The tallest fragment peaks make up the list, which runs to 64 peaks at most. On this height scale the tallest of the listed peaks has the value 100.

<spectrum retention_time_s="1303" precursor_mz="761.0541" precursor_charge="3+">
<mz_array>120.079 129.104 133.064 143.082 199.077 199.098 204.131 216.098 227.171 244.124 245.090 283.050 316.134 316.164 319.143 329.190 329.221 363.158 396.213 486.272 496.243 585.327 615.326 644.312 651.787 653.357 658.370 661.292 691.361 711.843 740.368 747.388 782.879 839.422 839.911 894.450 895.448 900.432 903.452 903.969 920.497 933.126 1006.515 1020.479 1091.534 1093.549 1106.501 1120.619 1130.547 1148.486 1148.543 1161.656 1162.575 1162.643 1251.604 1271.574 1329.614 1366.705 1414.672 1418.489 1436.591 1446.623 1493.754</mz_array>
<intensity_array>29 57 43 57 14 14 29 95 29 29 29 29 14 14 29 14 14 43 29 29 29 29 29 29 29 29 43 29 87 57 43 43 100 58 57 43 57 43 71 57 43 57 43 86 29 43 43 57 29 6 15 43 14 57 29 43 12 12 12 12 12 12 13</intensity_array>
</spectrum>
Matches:
#1 TNFLQLAAGNSASPNHQGGQLR [probable]
PTMs: none; Theoretical neutral mass: 2280.1359 Da; Precursor mass error: +2.0 ppm; Intensity explained: 26%; Bond coverage: 9 of 21; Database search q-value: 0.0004; Neutral mass: 2280.140 Da; Residues the ladder does not order: T1-N2, F3-L4, G9-N10, S11-A12, P14-H16, Q17-R22
Fragment assignments:
  120.08 imm. F
  216.10 b2+
  658.37 y6+
  711.84 y14++
  782.88 y16++
  839.42 y17++
  894.45 y18-H2O++
  903.45 y18++
  1006.52 y9+
  1093.55 y10+
  1251.60 y12+

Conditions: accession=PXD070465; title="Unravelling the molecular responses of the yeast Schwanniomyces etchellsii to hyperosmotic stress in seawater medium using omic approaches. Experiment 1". Recorded for this sample: organism: Schwanniomyces etchellsii; strain: CECT 11406; material: yeast cells. Protease used: trypsin. Analysis was carried out on TripleTOF 6600+.